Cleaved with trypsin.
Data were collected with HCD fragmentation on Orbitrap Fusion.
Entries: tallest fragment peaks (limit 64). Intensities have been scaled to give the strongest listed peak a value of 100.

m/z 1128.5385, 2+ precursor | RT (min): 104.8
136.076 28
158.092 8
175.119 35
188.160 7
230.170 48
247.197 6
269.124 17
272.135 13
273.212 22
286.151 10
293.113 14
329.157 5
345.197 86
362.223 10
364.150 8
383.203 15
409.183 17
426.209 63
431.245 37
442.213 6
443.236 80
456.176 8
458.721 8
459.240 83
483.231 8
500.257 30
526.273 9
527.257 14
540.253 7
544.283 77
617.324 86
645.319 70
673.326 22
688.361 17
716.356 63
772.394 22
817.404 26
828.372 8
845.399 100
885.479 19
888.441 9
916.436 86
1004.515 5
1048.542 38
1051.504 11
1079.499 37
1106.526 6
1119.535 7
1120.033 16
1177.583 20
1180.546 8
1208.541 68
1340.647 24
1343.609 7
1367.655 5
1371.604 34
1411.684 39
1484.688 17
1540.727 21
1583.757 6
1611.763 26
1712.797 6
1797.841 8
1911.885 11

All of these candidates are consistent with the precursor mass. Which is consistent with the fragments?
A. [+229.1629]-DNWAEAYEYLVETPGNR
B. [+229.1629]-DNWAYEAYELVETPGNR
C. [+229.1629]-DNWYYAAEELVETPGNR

Option: A; peptide: [+229.1629]-DNWAEAYEYLVETPGNR. b and y ions with a match: 26 for A, 20 for B and 16 for C.

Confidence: very strong, 99%
Fragment annotation: immonium Y 136.076 | y1-NH3 158.092 | y1 175.119 | cleaved tag 230.170 | int(PGN) 269.124 | y2-NH3 272.135 | int(YE) 293.113 | y3-NH3 329.157 | b1 345.197 | int(EAY) 364.150 | y4-NH3 426.209 | a2 431.245 | b2-NH3 442.213 | y4 443.236 | int(YEY) 456.176 | b2 459.240 | y5-H2O 526.273 | y5-NH3 527.257 | y5 544.283 | a3 617.324 | b3 645.319 | y6 673.326 | a4 688.361 | b4 716.356 | y7 772.394 | a5 817.404 | b5-NH3 828.372 | b5 845.399 | y8 885.479 | a6 888.441 | b6 916.436 | y9 1048.542 | a7 1051.504 | b7 1079.499 | prec-H2O++ 1119.535 | prec-NH3++ 1120.033 | y10 1177.583 | a8 1180.546 | b8 1208.541 | y11 1340.647 | a9 1343.609 | b9 1371.604 | y12 1411.684 | b10 1484.688 | y13 1540.727 | b11 1583.757 | y14 1611.763 | b12 1712.797 | y15 1797.841 | y16 1911.885